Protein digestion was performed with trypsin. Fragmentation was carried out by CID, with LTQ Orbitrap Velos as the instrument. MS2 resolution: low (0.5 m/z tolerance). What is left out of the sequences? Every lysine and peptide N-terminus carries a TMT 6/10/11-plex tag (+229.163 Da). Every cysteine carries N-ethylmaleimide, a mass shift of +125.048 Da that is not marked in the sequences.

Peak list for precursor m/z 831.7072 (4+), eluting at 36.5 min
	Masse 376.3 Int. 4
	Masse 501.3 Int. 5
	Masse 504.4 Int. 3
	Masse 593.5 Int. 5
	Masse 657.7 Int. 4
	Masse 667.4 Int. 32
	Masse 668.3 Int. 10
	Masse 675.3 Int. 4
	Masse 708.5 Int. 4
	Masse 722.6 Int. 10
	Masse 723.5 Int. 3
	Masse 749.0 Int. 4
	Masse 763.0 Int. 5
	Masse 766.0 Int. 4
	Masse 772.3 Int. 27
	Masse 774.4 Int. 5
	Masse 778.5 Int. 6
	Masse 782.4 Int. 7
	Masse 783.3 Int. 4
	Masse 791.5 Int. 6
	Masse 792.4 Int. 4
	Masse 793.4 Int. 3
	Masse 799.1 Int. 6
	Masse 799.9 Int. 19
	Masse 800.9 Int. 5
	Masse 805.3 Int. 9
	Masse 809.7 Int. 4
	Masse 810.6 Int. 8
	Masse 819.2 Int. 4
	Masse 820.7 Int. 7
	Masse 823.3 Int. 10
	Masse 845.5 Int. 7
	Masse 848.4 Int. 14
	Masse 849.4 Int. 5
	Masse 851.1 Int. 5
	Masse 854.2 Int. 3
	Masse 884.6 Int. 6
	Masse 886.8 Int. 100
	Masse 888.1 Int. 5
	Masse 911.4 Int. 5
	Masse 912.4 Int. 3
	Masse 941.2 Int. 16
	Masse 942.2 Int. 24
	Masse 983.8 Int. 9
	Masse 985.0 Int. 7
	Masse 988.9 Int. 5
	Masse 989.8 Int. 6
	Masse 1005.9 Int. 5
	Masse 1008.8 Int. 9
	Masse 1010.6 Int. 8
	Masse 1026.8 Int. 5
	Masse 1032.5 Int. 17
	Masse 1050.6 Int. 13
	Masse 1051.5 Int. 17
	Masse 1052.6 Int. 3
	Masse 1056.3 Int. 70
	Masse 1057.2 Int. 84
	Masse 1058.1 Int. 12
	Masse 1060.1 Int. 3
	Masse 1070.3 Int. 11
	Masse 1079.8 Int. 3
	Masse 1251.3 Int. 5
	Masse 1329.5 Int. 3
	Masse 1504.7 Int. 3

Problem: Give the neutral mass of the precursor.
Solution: Neutral mass: 3322.800 Da; formula: (m/z − 1.00728) × 4.

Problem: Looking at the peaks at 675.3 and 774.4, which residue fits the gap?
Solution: The distance between the peaks is 99.1, which fits the residue mass of valine (V), 99.1.

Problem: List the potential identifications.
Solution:
#1 AAESSVAPSREELLGTKEVEDYQK (prob. 99%)

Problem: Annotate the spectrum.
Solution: 376.3 [y1]; 501.3 [b3]; 504.4 [y2]; 593.5 [b10²⁺]; 667.4 [y3]; 668.3 [y3 iso1]; 675.3 [b5]; 722.6 [b12²⁺]; 749.0 [y8²⁺]; 772.3 [b18³⁺]; 774.4 [b6]; 782.4 [y4]; 783.3 [y4 iso1]; 805.3 [b19³⁺]; 845.5 [b7]; 848.4 [b20³⁺]; 886.8 [b21³⁺]; 911.4 [y5]; 912.4 [y5 iso1]; 941.2 [y12²⁺]; 942.2 [y21³⁺]; 983.8 [b23³⁺]; 1008.8 [y23³⁺]; 1010.6 [y6]; 1070.3 [y14²⁺]

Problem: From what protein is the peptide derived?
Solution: Small ribosomal subunit protein mS35 (Mrps35, Q8BJZ4), residues 268 to 291.

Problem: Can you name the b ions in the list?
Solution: b3, b5, b6, b7, b10, b12, b18, b19, b20, b21 and b23.

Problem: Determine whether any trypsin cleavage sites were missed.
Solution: 2, namely after R10 and K17.

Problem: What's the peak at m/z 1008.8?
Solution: m/z 1008.8 is due to y23³⁺, that is, the last 23 residues (AESSVAPSREELLGTKEVEDYQK), charge 3+.